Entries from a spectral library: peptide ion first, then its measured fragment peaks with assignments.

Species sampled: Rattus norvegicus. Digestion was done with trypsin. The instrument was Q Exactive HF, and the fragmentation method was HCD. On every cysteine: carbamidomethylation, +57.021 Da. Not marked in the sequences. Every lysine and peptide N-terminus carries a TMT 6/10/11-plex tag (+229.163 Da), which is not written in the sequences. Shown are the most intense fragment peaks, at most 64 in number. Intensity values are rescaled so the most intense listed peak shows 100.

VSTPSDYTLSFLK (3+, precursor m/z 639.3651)
(376.2763, 100) [y1];(230.1706, 51) [intact tag];(136.0760, 46) [immonium Y];(489.3624, 45) [y2];(816.4311, 43) [b6]
(618.3801, 35);(723.4609, 34) [y4];(633.3777, 33);(504.3357, 32);(120.0811, 30) [immonium F]
(636.4273, 25) [y3];(517.3201, 24) [b3];(799.4312, 22);(1042.5490, 21);(698.3717, 19)
(759.4316, 17);(746.4655, 17);(1062.5378, 15) [b8-H2O];(547.2551, 15);(1060.5587, 13)
(979.4907, 13) [b7];(969.4917, 12);(888.4705, 12);(187.1447, 12) [int(TL-CO)];(521.7773, 12)
(561.3558, 11);(913.4705, 11);(797.4410, 10);(669.7202, 10);(540.7784, 9)
(215.1394, 9) [int(TL)];(912.4708, 9);(102.0556, 9);(959.5046, 8);(701.4055, 8) [b5]
(551.3058, 8);(432.2315, 8);(770.4243, 8);(587.3788, 7);(523.3471, 7)
(836.5431, 7) [y5];(571.3643, 7);(671.3696, 7);(110.0719, 7);(345.1987, 7)
(487.3070, 7);(1080.5414, 7) [b8];(611.4078, 6);(329.2386, 6) [b1];(284.1597, 6)
(458.2856, 6);(1166.6033, 6);(474.2944, 6);(794.4252, 6) [y12²⁺];(304.2898, 6)
(615.3641, 6);(747.4584, 6);(471.3131, 6);(837.4732, 5);(731.4586, 5)
(254.1499, 5);(833.5113, 5);(248.1810, 5);(473.3285, 5)
Probability: 99%

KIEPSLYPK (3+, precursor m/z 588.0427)
(473.3301, 100) [y2];(415.2823, 52) [b3²⁺];(376.2759, 47) [y1];(230.1705, 43) [intact tag];(136.0761, 38) [immonium Y]
(110.0717, 33);(603.3318, 32);(803.4971, 30);(563.8688, 27) [b6²⁺];(802.9988, 24)
(507.3246, 23) [b5²⁺];(636.3920, 20) [y3];(933.5645, 20) [y6];(645.3978, 20) [b7²⁺];(217.0295, 18)
(248.1815, 16);(216.7519, 14);(619.3647, 12) [y3-NH3];(237.1681, 12) [y2²⁺];(401.2832, 12)
(549.8687, 11);(505.3117, 11);(120.0809, 10);(802.4838, 10);(676.3394, 10)
(294.2180, 10) [b1²⁺];(582.0243, 9);(175.1187, 9);(216.7124, 9);(631.3987, 9)
(217.0069, 9);(217.0528, 8);(829.5493, 8) [b3];(491.3060, 8);(568.0316, 8)
(804.9838, 8);(217.1341, 8);(469.7828, 8);(336.7635, 7);(568.8011, 7)
(732.4240, 7);(581.6853, 7);(893.5326, 7);(455.7841, 7);(413.2436, 7)
(584.3134, 6);(718.8759, 6);(1017.5493, 6);(101.0716, 6);(582.6763, 6)
(514.3096, 6);(602.3370, 6);(316.2039, 6);(1126.7222, 6) [b6];(798.5710, 5)
(454.7454, 5);(492.2507, 5);(433.3010, 5);(235.1186, 5);(619.8297, 5)
(552.3715, 5);(319.2086, 5);(317.2026, 5);(733.3407, 5)
Probability: 99%

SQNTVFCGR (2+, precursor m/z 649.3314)
(175.1193, 100) [y1];(1140.5217, 98);(230.1702, 98) [intact tag];(616.8353, 96);(759.4225, 68) [b5]
(640.8160, 60) [p-NH3²⁺];(248.1813, 52);(1139.5349, 47);(640.3257, 45) [p-H2O²⁺];(376.2776, 41)
(262.1504, 39);(660.3547, 36) [b4];(158.0925, 31) [y1-NH3];(375.1436, 29) [y3-NH3];(655.3902, 29)
(906.4869, 27) [b6];(1068.4822, 26);(317.2021, 25) [b1];(217.6522, 24);(217.6717, 23)
(112.0872, 22) [immonium R-NH3];(578.2745, 22);(627.3223, 21);(304.3098, 18);(603.8226, 18)
(1144.5125, 18);(110.0718, 17);(632.3507, 17);(1123.5094, 17);(559.3029, 17) [b3]
(853.3989, 17) [y7];(133.0431, 16) [immonium C(cam)];(437.2307, 16);(136.0761, 16);(120.0813, 16) [immonium F]
(538.7784, 15);(639.8303, 15);(895.4023, 15);(217.6329, 15);(232.1411, 14) [y2]
(907.4639, 14);(570.3761, 13);(197.1275, 12);(556.2854, 12);(739.3529, 12) [y6]
(173.1501, 12);(731.4265, 12) [a5];(350.1462, 12);(605.3663, 11);(1122.5150, 11)
(694.1685, 11);(329.2381, 11);(972.5156, 11);(308.1071, 11);(539.2386, 11) [y4]
(627.8118, 11);(475.3437, 11);(115.0869, 11);(445.2617, 11) [b2];(217.6928, 11)
(1262.2654, 10);(981.4349, 10);(975.2324, 10);(631.3365, 10)
Probability: 99%